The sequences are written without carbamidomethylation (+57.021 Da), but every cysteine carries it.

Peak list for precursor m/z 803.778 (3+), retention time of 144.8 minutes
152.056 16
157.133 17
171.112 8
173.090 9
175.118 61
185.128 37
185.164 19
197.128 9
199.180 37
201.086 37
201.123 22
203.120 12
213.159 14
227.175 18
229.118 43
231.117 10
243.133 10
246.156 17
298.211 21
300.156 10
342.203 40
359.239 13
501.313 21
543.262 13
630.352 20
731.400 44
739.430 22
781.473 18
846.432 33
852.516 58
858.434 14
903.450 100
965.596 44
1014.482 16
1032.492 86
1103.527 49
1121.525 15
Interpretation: LLALEQLALIDIAEGDTEAALAR - high
Chemical formula: C106H181N27O36
Matched intensity: 87%
Organism: Ruegeria pomeroyi
Order not shown by the fragments: L4-L7, I10-I12
Annotated peaks: 157.133: int(LA-CO), 173.090: int(AE-CO), 175.118: y1, 185.128: int(LA), 199.180: a2, 201.086: int(AE), 201.123: int(ID-CO), 227.175: b2, 229.118: int(ID), 243.133: int(LE), 246.156: y2, 298.211: b3, 300.156: int(DIA), 342.203: int(LID), 359.239: y3, 501.313: y5, 543.262: y11-H2O++, 630.352: y6, 731.400: y7, 781.473: b7, 846.432: y8, 852.516: b8, 903.450: y9, 965.596: b9, 1014.482: y10-H2O, 1032.492: y10, 1103.527: y11

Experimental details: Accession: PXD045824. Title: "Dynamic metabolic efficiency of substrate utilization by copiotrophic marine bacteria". Organisms in this study: Alteromonas macleodii and Ruegeria pomeroyi DSS-3. The enzyme used for digestion was trypsin. Data were collected on Orbitrap Fusion.